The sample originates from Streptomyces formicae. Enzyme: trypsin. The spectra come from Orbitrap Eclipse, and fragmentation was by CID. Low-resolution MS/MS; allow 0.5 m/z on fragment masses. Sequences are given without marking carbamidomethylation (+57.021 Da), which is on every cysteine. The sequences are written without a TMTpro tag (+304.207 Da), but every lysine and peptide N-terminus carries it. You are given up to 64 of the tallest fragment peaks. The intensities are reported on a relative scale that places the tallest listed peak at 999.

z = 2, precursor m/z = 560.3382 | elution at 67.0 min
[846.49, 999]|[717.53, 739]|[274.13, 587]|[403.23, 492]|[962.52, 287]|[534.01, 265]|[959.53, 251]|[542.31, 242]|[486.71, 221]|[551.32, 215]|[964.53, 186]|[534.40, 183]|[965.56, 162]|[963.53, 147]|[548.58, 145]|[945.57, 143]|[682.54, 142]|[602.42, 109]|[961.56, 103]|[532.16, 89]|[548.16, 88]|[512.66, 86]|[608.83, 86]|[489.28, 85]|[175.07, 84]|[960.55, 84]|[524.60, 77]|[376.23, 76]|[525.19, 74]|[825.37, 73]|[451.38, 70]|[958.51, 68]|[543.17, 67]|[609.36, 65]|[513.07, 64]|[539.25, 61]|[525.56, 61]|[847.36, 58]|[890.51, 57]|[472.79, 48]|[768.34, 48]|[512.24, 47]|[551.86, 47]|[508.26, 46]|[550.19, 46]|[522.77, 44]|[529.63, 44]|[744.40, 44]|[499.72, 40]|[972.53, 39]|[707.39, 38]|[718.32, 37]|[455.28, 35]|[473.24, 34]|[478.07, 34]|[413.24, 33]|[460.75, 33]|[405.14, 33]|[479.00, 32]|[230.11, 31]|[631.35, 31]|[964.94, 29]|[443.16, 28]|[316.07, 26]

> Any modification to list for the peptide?
No, none.

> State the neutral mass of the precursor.
1118.662 Da, calculated as (m/z − 1.00728) × 2.

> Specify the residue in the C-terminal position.
Arginine, written R.

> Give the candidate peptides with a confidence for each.
* ALLDEVR - 99%

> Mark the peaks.
| m/z | ion |
|---|---|
| 175.07 | y1 |
| 274.13 | y2 |
| 376.23 | b1 |
| 403.23 | y3 |
| 489.28 | b2 |
| 551.32 | parent-18^2 |
| 602.42 | b3 |
| 631.35 | y5 |
| 717.53 | b4 |
| 744.40 | y6 |
| 846.49 | b5 |
| 847.36 | b5 M+1 |
| 945.57 | b6 |